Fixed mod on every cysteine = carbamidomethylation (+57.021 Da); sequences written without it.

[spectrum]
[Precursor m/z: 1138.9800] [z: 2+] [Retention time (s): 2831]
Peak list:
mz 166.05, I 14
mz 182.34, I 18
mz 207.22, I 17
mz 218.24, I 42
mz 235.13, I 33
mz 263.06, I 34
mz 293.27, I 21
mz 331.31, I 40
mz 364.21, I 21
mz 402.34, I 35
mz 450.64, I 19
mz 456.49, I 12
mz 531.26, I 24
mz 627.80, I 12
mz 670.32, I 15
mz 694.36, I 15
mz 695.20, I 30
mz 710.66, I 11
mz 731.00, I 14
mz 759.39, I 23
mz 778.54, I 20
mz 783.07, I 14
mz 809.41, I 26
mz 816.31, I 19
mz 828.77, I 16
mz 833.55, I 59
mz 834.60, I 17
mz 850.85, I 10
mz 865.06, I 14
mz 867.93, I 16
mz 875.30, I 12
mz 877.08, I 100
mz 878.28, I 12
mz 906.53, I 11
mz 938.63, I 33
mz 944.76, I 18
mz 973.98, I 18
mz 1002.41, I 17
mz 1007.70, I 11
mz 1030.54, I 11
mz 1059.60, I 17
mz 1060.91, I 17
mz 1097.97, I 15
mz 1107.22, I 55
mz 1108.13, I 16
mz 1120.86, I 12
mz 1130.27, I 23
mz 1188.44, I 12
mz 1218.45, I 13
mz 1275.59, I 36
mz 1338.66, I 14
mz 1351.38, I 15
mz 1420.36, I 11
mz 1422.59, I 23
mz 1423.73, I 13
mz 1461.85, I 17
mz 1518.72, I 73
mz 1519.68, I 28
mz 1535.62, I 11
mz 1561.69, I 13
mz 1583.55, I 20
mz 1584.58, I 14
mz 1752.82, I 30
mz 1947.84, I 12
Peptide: DM(ox)FDPHGWSEDSYYEALAK, very likely
Modifications: oxidation on M2
Matched intensity: 51%
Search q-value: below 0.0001
Protein: SAP30-binding protein (SAP30BP, Q9UHR5)
Labelled peaks:
* 218.24 = y2
* 235.13 = a2
* 263.06 = b2
* 331.31 = y3
* 402.34 = y4
* 531.26 = y5
* 694.36 = y6
* 759.39 = b6
* 816.31 = b7
* 867.93 = y15-H2O^2
* 877.08 = y15^2
* 938.63 = b15^2
* 973.98 = b16^2
* 1002.41 = b8
* 1030.54 = b17^2
* 1059.60 = y9
* 1130.27 = precursor-H2O^2
* 1188.44 = y10
* 1218.45 = b10
* 1275.59 = y11
* 1518.72 = y13
* 1519.68 = y13 iso1
* 1583.55 = b13
* 1584.58 = b13 iso1
* 1752.82 = y15

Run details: The study's record names Homo sapiens and Human coronavirus OC43. Experimental condition: strain: HEK293; material: cells. Cleavage enzyme: trypsin. For these measurements the instrument was Orbitrap Fusion Lumos and fragmentation was done by HCD. MS2 resolution: low (0.5 m/z tolerance).